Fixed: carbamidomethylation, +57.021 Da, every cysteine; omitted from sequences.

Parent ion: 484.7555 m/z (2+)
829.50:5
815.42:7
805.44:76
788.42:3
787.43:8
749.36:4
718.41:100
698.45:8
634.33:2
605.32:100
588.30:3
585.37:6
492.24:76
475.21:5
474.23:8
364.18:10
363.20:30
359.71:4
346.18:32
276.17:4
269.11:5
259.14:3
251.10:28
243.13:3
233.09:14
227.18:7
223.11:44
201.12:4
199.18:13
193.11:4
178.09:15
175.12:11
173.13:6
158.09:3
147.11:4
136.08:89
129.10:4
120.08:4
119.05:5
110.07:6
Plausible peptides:
- YSLLESTR (prob. 0.99)
Formula: C42H69N11O15
Error: -1.0 ppm
Share of listed intensity explained: 89%
Bond coverage: 7 of 7
From protein: Electron transfer flavoprotein beta subunit lysine methyltransferase (ETFBKMT, Q8IXQ9)
Neutral mass: 967.496 Da
Matched peaks: 136.08 Y immonium, 158.09 y1-17, 173.13 internal SL-28, 175.12 y1, 199.18 internal LL-28, 201.12 internal SL, 223.11 a2, 227.18 internal LL, 233.09 b2-18, 243.13 internal LE, 251.10 b2, 259.14 y2-17, 276.17 y2, 346.18 b3-18, 359.71 y6^2, 363.20 y3, 364.18 b3, 474.23 y4-18, 475.21 y4-17, 492.24 y4, 588.30 b5-18, 605.32 y5, 718.41 y6, 787.43 y7-18, 805.44 y7

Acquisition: Sample species: Homo sapiens. Peptide fragmentation: HCD.